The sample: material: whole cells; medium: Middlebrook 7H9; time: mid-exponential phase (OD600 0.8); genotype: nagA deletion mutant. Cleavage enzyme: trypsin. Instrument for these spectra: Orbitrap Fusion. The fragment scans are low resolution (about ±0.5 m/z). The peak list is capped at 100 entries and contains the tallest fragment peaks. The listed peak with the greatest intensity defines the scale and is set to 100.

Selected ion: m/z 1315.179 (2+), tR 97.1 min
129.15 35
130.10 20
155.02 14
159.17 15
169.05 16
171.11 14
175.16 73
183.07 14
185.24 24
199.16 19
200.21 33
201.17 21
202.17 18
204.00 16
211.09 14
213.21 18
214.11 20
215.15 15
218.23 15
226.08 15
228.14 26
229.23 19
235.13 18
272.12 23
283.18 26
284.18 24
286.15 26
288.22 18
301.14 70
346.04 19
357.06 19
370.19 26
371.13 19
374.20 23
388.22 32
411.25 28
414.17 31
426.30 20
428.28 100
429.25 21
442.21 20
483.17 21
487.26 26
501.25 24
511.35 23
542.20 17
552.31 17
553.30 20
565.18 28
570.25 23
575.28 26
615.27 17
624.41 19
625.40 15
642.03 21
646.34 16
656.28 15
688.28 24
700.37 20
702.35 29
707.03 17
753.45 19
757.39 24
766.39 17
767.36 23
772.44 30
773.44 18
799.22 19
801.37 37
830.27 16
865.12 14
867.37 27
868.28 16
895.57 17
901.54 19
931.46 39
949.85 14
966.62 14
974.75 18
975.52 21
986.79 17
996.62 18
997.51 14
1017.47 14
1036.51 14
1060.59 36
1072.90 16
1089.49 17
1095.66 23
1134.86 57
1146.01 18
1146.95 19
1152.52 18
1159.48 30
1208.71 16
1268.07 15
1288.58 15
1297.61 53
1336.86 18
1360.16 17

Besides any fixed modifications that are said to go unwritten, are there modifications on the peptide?
Yes, it has oxidation on M22.

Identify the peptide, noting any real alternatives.
  NSVLSSNVVVDDGAIVEGSVLM(ox)PGVR: 99%

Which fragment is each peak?
y4+: 428.28
y1+: 175.16
b3+: 301.14
y9+: 931.46
b8+: 801.37
y10+: 1060.59
b4+: 414.17
y11+: 1159.48
b7+: 702.35
y4-NH3+: 411.25
b3-H2O+: 283.18
y5+: 575.28
b5+: 501.25
y6+: 688.28
b6-H2O+: 570.25
b5-H2O+: 483.17
y4+ iso1: 429.25

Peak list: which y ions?
y1, y4, y5, y6, y9, y10 and y11.

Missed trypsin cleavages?
No missed sites.

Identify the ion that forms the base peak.
mz=428.28; ion=y4+; description=the last 4 residues (PGVR), charge 1+